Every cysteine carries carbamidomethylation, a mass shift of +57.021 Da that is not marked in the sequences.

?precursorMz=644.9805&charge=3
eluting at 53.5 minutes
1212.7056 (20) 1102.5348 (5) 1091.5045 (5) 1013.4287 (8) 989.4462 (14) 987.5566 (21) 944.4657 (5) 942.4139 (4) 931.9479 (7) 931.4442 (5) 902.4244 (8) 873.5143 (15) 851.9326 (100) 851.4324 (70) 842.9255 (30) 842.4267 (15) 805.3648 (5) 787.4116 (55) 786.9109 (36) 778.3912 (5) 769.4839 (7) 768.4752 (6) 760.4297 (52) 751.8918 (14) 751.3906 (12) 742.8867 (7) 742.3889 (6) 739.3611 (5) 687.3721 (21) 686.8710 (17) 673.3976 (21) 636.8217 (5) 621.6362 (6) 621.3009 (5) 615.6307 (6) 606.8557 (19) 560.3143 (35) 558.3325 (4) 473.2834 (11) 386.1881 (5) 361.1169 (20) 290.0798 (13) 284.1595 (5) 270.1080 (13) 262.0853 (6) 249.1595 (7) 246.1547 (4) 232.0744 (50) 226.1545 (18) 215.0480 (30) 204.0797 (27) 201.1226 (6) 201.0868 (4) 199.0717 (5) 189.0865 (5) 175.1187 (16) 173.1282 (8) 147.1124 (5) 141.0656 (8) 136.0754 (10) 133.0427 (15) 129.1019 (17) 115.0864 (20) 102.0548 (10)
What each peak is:
175.1187  y1 +R
246.1547  y2 +A
473.2834  y4 +NI
560.3143  y5 +S
673.3976  y6 +I
760.4297  y7 +S
873.5143  y8 +I
987.5566  y9 +N
558.3325  y10++ +K
1212.7056  y11 +P
606.8557  y11++
686.8710  y12++ +C
751.3906  y13++ +E
786.9109  y14++ +A
851.4324  y15++ +E
931.4442  y16++ +C
621.3009  y16+++
232.0744  b2 +AC
361.1169  b3 +E
742.3889  y13-H2O++
778.3912  y14-NH3++
842.4267  y15-H2O++
842.9255  y15-NH3++
204.0797  a2
173.1282  int. IS-CO
201.0868  int. EA
201.1226  int. IS
226.1545  int. PK
262.0853  int. CE-CO
290.0798  int. CE
386.1881  int. CPK
102.0548  imm E
133.0427  imm C(cam)
621.6362  y16+++ isotope
687.3721  y12++ isotope
742.8867  y13-H2O++ isotope
751.8918  y13++ isotope
787.4116  y14++ isotope
851.9326  y15++ isotope
931.9479  y16++ isotope
Interpretation: ACEAECPKNISISNIAR
Estimated confidence: 99%
Other candidates: none close
Modifications: only the fixed ones
Precursor mass error: +0.2 ppm
Residues whose order the peaks leave open: N14-I15

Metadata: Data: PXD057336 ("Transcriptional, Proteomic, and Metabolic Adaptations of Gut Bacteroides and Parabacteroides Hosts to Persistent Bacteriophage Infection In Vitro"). Proteins were digested with trypsin. How were the spectra acquired? On Orbitrap Exploris 480, using HCD.